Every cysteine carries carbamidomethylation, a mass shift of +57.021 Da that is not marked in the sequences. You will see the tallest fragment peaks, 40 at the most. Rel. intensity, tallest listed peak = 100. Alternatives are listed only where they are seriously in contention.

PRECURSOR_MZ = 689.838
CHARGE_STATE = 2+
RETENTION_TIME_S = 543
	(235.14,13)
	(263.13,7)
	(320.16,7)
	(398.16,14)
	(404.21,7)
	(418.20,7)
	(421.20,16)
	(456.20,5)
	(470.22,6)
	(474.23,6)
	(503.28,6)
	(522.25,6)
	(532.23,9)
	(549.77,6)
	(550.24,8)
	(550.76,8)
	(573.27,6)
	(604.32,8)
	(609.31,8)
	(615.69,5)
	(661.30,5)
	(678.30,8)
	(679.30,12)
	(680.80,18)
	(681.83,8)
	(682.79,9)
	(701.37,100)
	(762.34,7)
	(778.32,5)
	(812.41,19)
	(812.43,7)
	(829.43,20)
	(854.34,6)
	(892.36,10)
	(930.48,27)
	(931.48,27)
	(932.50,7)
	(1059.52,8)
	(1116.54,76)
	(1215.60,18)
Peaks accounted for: a2 235.14; b2 263.13; b3 320.16; int ETQP 456.20; y4 503.28; b5-H2O 532.23; y10-H2O^2+ 549.77; b5 550.24; y5 604.32; b6 678.30; y6 701.37; y7-NH3 812.41; y7 829.43; y8 930.48; y8 iso1 931.48; y9 1059.52; y10 1116.54; y11 1215.60
ID: YVGETQPTEQVK
Chance of being right: 99%
Formula: C60H95N15O22 | Monoisotopic mass: 1377.6776 Da | Cleavages seen: 8 of 11 | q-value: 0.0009 | Observed mass: 1377.661 Da | Stretches of unproven order: E9-K12

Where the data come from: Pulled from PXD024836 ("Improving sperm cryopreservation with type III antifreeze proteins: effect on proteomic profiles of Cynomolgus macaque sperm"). Sample conditions: organism: Macaca fascicularis; material: sperm. The digesting enzyme was trypsin. MS instrument: timsTOF Pro.